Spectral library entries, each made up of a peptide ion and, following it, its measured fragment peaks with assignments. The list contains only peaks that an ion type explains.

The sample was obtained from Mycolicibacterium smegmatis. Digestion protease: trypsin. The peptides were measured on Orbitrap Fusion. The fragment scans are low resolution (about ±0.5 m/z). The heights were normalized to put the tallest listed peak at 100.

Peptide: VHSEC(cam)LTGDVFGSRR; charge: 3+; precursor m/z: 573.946
166.08=30 = y2++
175.14=48 = y1
209.19=23 = a2
237.21=72 = b2
361.38=53 = y6++
458.28=11 = y4-NH3
497.98=11 = y9++
541.21=33 = y14+++
568.20=12 = p-H2O+++
634.56=24 = y11++
742.61=100 = y13++
Conf.: secure

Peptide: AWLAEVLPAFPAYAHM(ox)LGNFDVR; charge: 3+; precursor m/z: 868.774
157.09=23 = y1-H2O
159.11=21 = imm. W
175.11=36 = y1
230.15=43 = a2
258.12=100 = b2
274.22=92 = y2
371.23=42 = b3
389.29=15 = y3
442.18=25 = b4
484.27=15 = y8++
553.22=12 = b5-H2O or y9++
571.29=12 = b5
670.33=13 = b6
722.08=51 = y19+++
754.05=65 = y13++
820.46=22 = y7
827.50=33 = y14++
911.59=56 = y16++
1104.62=29 = y9
1175.55=12 = y10
Conf.: secure

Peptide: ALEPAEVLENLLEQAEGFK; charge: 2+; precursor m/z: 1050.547
129.16=18 = y1-H2O
147.09=23 = y1
157.13=100 = a2
185.11=90 = b2
294.22=20 = y2
314.25=22 = b3
351.28=50 = y3
411.24=19 = b4
462.26=22 = y4-H2O
480.27=44 = y4
482.22=24 = b5
551.31=59 = y5
593.26=14 = b6-H2O
611.33=28 = b6
639.31=27 = y11++
662.27=22 = y6-NH3
679.36=54 = y6
680.36=13 = y6 isotope
710.35=18 = b7
790.32=16 = y7-H2O
808.36=65 = y7
921.58=64 = y8
1034.60=35 = y9
1148.67=55 = y10
1149.63=13 = y10 isotope
1277.70=68 = y11
1278.66=27 = y11 isotope
1390.77=56 = y12
1391.79=23 = y12 isotope
Conf.: secure

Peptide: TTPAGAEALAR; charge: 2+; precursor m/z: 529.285
175.13=47 = y1 or a2
185.07=4 = b2-H2O
203.12=17 = b2
229.18=5 = y2-NH3
246.16=7 = y2
359.22=5 = y3
400.28=5 = a5
428.41=83 = y9++ or b5
430.41=28 = y4
559.39=19 = y5
630.34=18 = y6
687.45=100 = y7
688.45=18 = y7 isotope
758.45=81 = y8
759.46=22 = y8 isotope
838.49=4 = y9-NH3
855.52=81 = y9
856.41=20 = y9 isotope
Conf.: secure